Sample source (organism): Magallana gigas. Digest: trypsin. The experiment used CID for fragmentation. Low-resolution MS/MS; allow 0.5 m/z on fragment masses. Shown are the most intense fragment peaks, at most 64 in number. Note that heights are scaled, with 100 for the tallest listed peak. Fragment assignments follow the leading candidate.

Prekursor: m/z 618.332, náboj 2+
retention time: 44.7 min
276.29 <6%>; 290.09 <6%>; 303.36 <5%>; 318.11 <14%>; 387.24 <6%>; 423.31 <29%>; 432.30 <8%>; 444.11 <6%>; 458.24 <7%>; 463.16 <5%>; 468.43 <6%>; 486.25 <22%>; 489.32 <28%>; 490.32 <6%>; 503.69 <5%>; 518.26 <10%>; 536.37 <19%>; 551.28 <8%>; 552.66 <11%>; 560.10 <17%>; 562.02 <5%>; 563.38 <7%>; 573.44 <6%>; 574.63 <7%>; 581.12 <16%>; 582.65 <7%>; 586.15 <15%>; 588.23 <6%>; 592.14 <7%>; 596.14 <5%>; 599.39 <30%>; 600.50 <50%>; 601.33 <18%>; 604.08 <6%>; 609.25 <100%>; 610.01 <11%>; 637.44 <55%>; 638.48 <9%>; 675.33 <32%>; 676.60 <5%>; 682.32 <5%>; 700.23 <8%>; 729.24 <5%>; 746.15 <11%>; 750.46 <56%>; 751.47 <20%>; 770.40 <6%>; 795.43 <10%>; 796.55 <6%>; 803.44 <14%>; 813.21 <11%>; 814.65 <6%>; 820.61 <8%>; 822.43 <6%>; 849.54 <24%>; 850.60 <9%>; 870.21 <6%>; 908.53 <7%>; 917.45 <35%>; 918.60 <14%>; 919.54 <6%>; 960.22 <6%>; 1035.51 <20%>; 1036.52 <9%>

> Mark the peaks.
276.29 y2, 387.24 b4, 423.31 y3, 468.43 b5-H2O, 486.25 b5, 518.26 y4-H2O or y9²⁺, 536.37 y4, 562.02 y10²⁺, 599.39 b6, 609.25 p-H2O²⁺, 637.44 y5, 638.48 y5 13C, 682.32 b7-H2O, 750.46 y6, 751.47 y6 13C, 795.43 b8-H2O, 796.55 b8-H2O 13C, 849.54 y7, 850.60 y7 13C, 1035.51 y9, 1036.52 y9 13C

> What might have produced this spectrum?
LSGEVLTLM[Oxidation]EK
Match probability: 99%

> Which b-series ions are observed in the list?
b4, b5 and b6.

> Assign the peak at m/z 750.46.
m/z 750.46 corresponds to y6, i.e. the last 6 residues (LTLMEK), charge 1+.

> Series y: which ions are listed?
y2, y3, y4, y5, y6, y7, y9 and y10.

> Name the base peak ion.
m/z: 609.25 | Ion: p-H2O²⁺ | Description: the whole peptide after loss of water